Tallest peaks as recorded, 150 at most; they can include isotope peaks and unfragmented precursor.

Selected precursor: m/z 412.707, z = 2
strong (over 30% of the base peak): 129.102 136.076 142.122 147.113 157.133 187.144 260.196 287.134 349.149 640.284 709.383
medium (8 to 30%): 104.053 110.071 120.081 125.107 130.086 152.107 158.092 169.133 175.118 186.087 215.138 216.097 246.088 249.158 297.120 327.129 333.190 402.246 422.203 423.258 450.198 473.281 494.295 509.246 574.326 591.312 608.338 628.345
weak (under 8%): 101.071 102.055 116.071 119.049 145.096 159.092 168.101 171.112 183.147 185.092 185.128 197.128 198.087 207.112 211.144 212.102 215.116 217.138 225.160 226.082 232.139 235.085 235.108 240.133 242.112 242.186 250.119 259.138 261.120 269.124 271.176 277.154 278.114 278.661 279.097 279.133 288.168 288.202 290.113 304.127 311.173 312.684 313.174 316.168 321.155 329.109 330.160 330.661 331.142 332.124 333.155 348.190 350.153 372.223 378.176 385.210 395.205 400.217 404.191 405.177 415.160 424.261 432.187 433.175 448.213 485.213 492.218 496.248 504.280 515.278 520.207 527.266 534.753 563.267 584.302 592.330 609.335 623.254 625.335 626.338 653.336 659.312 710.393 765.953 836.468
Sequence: AIMNYGR, 98%
PTMs: none
Chemical formula: C35H57N11O10S
Monoisotopic mass: 823.4011 Da
Matched intensity: 24%
Backbone bonds with an ion: 5 of 6
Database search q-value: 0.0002
Protein: Sodium/glutamate symporter (HMPREF9195_01353, A0AA87NSY3)
Protein positions: 353-359
Measured neutral mass: 823.399 Da
Ion assignments: 175.118: y_1, 232.139: y_2, 395.205: y_3, 509.246: y_4, 640.284: y_5, 185.128: b_2, 316.168: b_3, 158.092: y_1-17, 215.116: y_2-17, 378.176: y_3-17, 492.218: y_4-17, 623.254: y_5-17, 157.133: a_2, 404.191: precursor-17^2, 104.053: immonium M, 136.076: immonium Y
Probably co-isolated: LTNAYLK (2+, m/z 411.74): 147.113: y_1, 215.138: b_2, 260.196: y_2, 400.217: b_4, 423.258: y_3, 494.295: y_4, 608.338: y_5, 709.383: y_6

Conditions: Digestion: trypsin. Which instrument? Q Exactive.